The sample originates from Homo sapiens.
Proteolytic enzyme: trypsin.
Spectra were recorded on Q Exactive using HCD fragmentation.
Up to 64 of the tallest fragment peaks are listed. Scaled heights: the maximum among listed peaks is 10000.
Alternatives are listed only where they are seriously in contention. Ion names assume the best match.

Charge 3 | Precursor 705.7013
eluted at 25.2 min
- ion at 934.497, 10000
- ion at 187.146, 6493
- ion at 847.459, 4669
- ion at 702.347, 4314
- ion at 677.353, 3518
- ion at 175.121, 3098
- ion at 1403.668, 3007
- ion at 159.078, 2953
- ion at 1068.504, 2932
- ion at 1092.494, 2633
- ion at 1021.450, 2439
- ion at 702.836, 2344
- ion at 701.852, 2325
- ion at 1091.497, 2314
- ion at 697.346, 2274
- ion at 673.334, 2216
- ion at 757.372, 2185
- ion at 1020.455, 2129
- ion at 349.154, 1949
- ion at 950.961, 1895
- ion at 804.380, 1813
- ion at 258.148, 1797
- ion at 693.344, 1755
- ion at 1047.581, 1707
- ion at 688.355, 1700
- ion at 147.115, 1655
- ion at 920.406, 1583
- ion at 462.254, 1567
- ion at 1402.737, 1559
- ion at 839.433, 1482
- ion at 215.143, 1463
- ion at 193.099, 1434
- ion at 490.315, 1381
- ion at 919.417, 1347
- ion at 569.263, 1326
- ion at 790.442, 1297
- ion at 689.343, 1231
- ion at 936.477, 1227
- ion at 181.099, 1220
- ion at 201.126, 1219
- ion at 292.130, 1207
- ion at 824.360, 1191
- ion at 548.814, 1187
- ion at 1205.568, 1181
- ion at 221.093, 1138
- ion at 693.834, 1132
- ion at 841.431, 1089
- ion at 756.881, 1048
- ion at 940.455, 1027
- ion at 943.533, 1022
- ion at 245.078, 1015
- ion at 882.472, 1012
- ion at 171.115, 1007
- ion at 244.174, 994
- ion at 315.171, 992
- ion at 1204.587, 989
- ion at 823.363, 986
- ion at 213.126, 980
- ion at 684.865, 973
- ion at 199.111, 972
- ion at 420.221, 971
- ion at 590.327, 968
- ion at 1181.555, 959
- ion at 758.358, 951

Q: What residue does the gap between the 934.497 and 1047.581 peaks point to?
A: For a gap of 113.084, the match is leucine or isoleucine (L/I), with residue mass 113.084.

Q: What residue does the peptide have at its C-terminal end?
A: Lysine, K.

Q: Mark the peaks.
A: [(934.497, "y9"), (847.459, "y8"), (677.353, "y6"), (1068.504, "b10"), (258.148, "int(ISG)"), (1047.581, "y10"), (147.115, "y1"), (462.254, "y4"), (569.263, "b6"), (790.442, "y7"), (940.455, "b9"), (590.327, "y5")]

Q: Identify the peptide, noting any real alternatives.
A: GGDPLEKQDQISGLSQSEVK
Probability: 99%